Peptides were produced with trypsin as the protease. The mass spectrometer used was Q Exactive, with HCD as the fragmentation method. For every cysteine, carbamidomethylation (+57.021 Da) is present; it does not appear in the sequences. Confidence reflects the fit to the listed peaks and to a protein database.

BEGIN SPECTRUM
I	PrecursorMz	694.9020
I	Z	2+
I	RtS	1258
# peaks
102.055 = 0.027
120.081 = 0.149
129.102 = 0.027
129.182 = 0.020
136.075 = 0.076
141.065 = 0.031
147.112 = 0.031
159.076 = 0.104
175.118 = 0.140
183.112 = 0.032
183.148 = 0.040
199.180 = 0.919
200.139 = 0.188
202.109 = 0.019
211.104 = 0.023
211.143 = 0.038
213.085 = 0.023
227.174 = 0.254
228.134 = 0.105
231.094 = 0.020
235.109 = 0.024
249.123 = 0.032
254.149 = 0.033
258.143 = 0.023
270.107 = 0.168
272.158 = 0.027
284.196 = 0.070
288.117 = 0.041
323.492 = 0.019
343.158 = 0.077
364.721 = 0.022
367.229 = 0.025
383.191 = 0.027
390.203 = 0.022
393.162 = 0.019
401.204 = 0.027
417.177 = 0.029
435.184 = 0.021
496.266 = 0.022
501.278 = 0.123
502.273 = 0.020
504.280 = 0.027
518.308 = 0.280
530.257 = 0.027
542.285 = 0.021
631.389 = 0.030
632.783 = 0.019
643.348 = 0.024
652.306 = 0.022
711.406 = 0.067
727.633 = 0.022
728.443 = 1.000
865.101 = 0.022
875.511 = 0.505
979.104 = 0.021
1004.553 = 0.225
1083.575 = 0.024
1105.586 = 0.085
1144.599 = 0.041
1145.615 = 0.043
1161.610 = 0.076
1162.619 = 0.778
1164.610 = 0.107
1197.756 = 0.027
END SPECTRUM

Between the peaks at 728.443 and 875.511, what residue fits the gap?
The distance between the peaks is 147.068, which fits the residue mass of phenylalanine (F), 147.068.

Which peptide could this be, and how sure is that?
LIGTEFPLPFVR [99%]

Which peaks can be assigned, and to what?
102.055 [imm(E)] | 120.081 [imm(F)] | 141.065 [internal-GT-H2O] | 159.076 [internal-GT] | 175.118 [y1] | 183.148 [internal-PL-CO] | 199.180 [a2] | 211.143 [internal-PL] | 213.085 [internal-TE-H2O] | 227.174 [b2] | 231.094 [internal-TE] | 254.149 [internal-IGT-H2O] | 270.107 [internal-GTE-H2O] | 272.158 [internal-IGT] | 284.196 [b3] | 288.117 [internal-GTE] | 364.721 [y6++] | 367.229 [b4-H2O] | 435.184 [internal-GTEF] | 501.278 [y4-NH3] | 518.308 [y4] | 631.389 [y5] | 643.348 [b6-H2O] | 711.406 [y6-NH3] | 728.443 [y6] | 875.511 [y7] | 1004.553 [y8] | 1105.586 [y9] | 1144.599 [y10-H2O] | 1162.619 [y10]

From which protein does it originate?
Proliferation-associated protein A (prlA, Q1ZXG4, Dictyostelium discoideum), residues 336 to 347.

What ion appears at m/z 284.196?
m/z 284.196 is labelled b3, which refers to the first 3 residues (LIG), charge 1+.